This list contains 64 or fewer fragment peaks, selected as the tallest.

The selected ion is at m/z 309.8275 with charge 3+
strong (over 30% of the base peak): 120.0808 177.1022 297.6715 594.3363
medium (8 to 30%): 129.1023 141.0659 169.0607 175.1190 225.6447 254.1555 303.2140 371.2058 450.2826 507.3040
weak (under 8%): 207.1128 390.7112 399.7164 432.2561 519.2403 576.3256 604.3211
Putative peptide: EGFSGFKR
Estimated confidence: 99%
Modifications: none
Precursor mass error: -0.4 ppm
Intensity explained: 82%
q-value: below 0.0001
Protein: F-box DNA helicase 1 (FBH1, Q8NFZ0)
Position in protein: 816-823
Residues the ladder does not order: none
Fragment matches:
120.0808 imm(F)
169.0607 b2-H2O
175.1190 y1
225.6447 y3^2
254.1555 y4^2
297.6715 y5^2
303.2140 y2
371.2058 y6^2
390.7112 y7-H2O^2
399.7164 y7^2
450.2826 y3
507.3040 y4
576.3256 y5-H2O
594.3363 y5

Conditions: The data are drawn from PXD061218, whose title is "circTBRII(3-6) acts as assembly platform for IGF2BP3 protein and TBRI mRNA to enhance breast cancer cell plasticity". The material is from Homo sapiens. Experimental condition: strain: MDA-MB-231; material: cell lysate; extract: RNA pull-down with biotinylated antisense probe, on-bead tryptic digest. Protease for the digest: trypsin. The peptide ions were fragmented by HCD; the mass spectrometer was Orbitrap Exploris 480.